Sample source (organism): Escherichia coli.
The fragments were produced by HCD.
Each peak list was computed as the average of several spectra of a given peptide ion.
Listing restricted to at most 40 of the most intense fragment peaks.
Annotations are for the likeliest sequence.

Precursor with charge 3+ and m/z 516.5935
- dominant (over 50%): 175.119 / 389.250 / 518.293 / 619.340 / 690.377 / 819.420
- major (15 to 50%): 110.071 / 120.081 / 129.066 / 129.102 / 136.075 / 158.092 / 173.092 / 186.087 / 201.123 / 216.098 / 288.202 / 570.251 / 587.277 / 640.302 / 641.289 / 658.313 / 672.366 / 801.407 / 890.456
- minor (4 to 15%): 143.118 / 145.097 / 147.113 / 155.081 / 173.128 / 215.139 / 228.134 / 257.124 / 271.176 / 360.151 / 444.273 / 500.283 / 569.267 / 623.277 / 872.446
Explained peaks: internal AT-CO at 145.097, internal AT-H2O at 155.081, y1-NH3 at 158.092, internal AT at 173.092, internal SL-CO at 173.128, y1 at 175.119, internal NA at 186.087, internal SL at 201.123, internal TL at 215.139, b2 at 216.098, internal LN at 228.134, internal NAA at 257.124, y2-NH3 at 271.176, y2 at 288.202, b4 at 360.151, y3 at 389.250, y4-H2O at 500.283, y4 at 518.293, b6-H2O at 569.267, b6-NH3 at 570.251, b6 at 587.277, y5 at 619.340, b7-H2O at 640.302, b7-NH3 at 641.289, b7 at 658.313, y6-H2O at 672.366, y6 at 690.377, y7-H2O at 801.407, y7 at 819.420, y8-H2O at 872.446, y8 at 890.456
Proposed peptide: TNGSLNAAEATETLR
P(correct): 99%
Competing matches: none found
Monoisotopic mass: 1546.7587 Da
Explained intensity: 85%
Bond coverage: 11 of 14
Order taken from the database: T1-N2, G3-S4, L5-N6